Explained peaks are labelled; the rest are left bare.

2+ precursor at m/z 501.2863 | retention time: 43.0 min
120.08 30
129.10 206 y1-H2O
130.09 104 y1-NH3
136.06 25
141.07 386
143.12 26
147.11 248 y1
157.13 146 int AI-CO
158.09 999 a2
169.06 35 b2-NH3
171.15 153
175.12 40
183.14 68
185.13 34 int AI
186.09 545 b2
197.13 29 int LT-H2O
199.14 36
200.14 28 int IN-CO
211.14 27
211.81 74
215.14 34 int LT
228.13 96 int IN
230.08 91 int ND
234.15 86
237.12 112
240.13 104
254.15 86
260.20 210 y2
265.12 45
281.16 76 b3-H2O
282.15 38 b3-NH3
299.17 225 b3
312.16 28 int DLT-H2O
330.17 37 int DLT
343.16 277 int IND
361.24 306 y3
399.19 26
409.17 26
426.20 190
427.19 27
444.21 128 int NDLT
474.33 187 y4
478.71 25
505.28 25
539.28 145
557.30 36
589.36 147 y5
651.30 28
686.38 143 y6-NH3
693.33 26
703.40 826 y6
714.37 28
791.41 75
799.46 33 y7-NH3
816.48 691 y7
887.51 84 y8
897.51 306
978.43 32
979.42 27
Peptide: NAINDLTLK (confident)
Modified residues: none
Theoretical neutral mass: 1000.5553 Da
Precursor error: +2.7 ppm
Intensity explained: 72%
Bond coverage: 8 of 8
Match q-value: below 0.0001
Protein: Arginine--tRNA ligase (argS, Q57DN0)
Location: 276-284
Taxon: Brucella abortus
Order not shown by the fragments: none

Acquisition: Sample from Brucella abortus. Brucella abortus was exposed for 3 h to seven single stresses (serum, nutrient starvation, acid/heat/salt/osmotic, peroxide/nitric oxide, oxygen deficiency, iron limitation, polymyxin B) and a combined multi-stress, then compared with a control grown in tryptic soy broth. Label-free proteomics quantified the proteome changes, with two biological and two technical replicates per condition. The sample: strain: 104-M; material: cells. Digestion enzyme: trypsin. The data come from Q Exactive.